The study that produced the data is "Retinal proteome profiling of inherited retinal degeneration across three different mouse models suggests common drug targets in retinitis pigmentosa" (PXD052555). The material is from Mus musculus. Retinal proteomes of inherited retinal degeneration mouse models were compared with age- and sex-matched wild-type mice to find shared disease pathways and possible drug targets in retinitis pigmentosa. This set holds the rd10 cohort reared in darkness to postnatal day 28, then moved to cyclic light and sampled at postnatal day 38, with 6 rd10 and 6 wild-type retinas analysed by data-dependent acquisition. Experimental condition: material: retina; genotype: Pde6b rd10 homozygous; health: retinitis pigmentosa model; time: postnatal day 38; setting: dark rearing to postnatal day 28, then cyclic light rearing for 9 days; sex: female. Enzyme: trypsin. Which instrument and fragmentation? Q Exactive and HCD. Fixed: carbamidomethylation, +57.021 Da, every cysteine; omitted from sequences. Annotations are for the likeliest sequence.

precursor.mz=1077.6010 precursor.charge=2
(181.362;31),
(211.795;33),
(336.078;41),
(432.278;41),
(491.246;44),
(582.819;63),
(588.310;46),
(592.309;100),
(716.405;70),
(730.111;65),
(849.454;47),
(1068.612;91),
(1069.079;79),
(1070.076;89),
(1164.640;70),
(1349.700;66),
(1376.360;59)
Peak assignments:
y4+ 432.28
b10++ 582.82
y5+ 592.31
y13++ 716.41
prec-NH3++ 1069.08
b10+ 1164.64
Leading candidate: NPILERLAEQIATLCATLK, probability 60%; none of these, probability 40%